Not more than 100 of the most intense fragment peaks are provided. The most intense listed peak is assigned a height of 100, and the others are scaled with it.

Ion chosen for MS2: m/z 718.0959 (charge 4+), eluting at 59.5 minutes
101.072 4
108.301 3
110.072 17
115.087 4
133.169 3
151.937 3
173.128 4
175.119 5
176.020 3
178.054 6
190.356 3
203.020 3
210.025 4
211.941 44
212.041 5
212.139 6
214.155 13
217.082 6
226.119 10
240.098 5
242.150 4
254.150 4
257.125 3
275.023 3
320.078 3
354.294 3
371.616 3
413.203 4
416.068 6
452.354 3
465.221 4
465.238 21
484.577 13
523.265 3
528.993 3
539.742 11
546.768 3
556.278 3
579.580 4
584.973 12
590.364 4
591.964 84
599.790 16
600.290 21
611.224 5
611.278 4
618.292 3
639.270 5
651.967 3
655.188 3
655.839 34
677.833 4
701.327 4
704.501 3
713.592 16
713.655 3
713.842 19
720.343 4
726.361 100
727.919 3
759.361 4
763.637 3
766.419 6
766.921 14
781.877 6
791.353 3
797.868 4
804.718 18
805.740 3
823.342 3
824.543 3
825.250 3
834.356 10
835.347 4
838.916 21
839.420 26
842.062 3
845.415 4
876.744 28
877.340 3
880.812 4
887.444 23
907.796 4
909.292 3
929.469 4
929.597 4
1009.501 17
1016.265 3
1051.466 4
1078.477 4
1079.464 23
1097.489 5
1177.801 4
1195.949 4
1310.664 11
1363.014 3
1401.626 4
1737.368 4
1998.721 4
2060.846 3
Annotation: 101.072: a1, 110.072: imm H, 175.119: y1, 214.155: a2, 217.082: int SE, 226.119: int PQ, 242.150: b2, 254.150: int PGV, 465.238: y7^2+, 484.577: y13^3+, 539.742: b9-18^2+, 591.964: y16^3+, 599.790: y10^2+, 600.290: y10^2+ iso1, 639.270: int PC[+57.0215]HPF, 677.833: y12^2+, 713.592: precursor-18^4+, 713.842: precursor-17^4+, 726.361: y13^2+, 781.877: y14-17^2+, 804.718: y21^3+, 834.356: b7-18, 835.347: b7-17, 838.916: y15^2+, 839.420: y15^2+ iso1, 876.744: y23^3+, 887.444: y16^2+, 929.469: y7, 1009.501: y18^2+, 1078.477: b9-18, 1079.464: b9-17, 1401.626: b12-17
Best candidate: QLSEPC[+57.0215]HPFPPQPGVPGDNRPSYHR (strong)
Elemental formula: C126H185N39O37S
Precursor mass error: +1.1 ppm
Protein: ETS translocation variant 5 (ETV5, P41161)
Residues: 221-245
Order not fixed by the main ion series: Q1-L2, S3-E4, P5-H7, P8-F9, P11-Q12, G14-V15, P16-D18, N19-H24

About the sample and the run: Species of origin: Homo sapiens. The sample: strain: U2OS; material: cells; method: Q Exactive HF. Peptides were generated by digestion with trypsin. How were the ions fragmented? By HCD.